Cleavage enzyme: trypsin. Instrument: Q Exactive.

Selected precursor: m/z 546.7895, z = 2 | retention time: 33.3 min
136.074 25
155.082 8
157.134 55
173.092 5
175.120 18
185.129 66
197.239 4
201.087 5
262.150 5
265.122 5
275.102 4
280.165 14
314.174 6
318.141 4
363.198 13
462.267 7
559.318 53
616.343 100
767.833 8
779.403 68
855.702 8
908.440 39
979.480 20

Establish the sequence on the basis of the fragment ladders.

The precursor at m/z 546.7895, charge 2+, has a neutral mass of 1091.564 Da.

We read the y series from the C-terminus, starting from water plus a proton (19.018):
y1 175.120: +156.102 = R
y2 262.150: +87.030 = S
y3 363.198: +101.048 = T
y4 462.267: +99.069 = V
y5 559.318: +97.051 = P
y6 616.343: +57.025 = G
y7 779.403: +163.060 = Y
y8 908.440: +129.037 = E
y9 979.480: +71.040 = A
What remains between the final y ion and the whole peptide (MH+)? 113.09 = L/I

b series from the N-terminal end, starting value H+ (1.007):
b2 185.129: +184.122 = a gap (could be A + L/I, in either order)
b3 314.174: +129.045 = E

The sequence assigned to this spectrum is LAEYGPVTSR, and its computed mass is 1091.561 Da. The ladders do not distinguish L from I.

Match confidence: confident
Peak annotations:
136.074	immonium Y
155.082	int. GP
157.134	a2
173.092	int. AE-CO
175.120	y1
185.129	b2
201.087	int. AE
262.150	y2
280.165	y5++
314.174	b3
363.198	y3
462.267	y4
559.318	y5
616.343	y6
779.403	y7
908.440	y8
979.480	y9